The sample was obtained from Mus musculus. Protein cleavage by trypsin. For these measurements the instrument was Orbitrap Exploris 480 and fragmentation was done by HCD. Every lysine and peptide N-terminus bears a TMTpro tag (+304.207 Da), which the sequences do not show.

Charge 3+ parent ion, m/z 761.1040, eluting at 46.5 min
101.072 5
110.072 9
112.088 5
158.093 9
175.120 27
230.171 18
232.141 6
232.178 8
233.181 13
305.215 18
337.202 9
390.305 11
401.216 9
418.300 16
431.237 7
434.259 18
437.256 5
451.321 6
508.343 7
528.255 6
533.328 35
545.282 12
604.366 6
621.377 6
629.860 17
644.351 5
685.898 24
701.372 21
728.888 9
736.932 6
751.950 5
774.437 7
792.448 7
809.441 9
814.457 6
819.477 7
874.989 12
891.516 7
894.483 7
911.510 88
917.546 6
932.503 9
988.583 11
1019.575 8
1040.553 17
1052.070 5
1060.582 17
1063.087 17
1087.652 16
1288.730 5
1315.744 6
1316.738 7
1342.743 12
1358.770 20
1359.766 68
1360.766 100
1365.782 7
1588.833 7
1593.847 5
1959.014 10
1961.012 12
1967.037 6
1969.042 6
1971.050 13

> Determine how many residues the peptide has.
15 amino acid residues.

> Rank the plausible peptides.
IDFEKEPLGVNAQGR
Reliability: high
Not ruled out: none

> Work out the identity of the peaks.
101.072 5 Q immonium
110.072 9 none
112.088 5 R-NH3 immonium
158.093 9 y1-NH3
175.120 27 y1
230.171 18 none
232.141 6 y2
232.178 8 none
233.181 13 none
305.215 18 tag ion
337.202 9 none
390.305 11 a1
401.216 9 none
418.300 16 b1
431.237 7 y4
434.259 18 none
437.256 5 none
451.321 6 none
508.343 7 none
528.255 6 y5-NH3
533.328 35 b2
545.282 12 y5
604.366 6 none
621.377 6 b5++
629.860 17 none
644.351 5 y6
685.898 24 b6++
701.372 21 y7
728.888 9 none
736.932 6 y11++
751.950 5 none
774.437 7 none
792.448 7 y12-H2O++
809.441 9 b4
814.457 6 y8
819.477 7 b9++
874.989 12 y13++
891.516 7 none
894.483 7 y9-NH3
911.510 88 y9
917.546 6 none
932.503 9 y14++
988.583 11 none
1019.575 8 none
1040.553 17 y10
1052.070 5 none
1060.582 17 none
1063.087 17 none
1087.652 16 none
1288.730 5 none
1315.744 6 none
1316.738 7 none
1342.743 12 none
1358.770 20 none
1359.766 68 none
1360.766 100 none
1365.782 7 none
1588.833 7 none
1593.847 5 none
1959.014 10 none
1961.012 12 none
1967.037 6 none
1969.042 6 none
1971.050 13 none

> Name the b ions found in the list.
b1, b2, b4, b5, b6 and b9.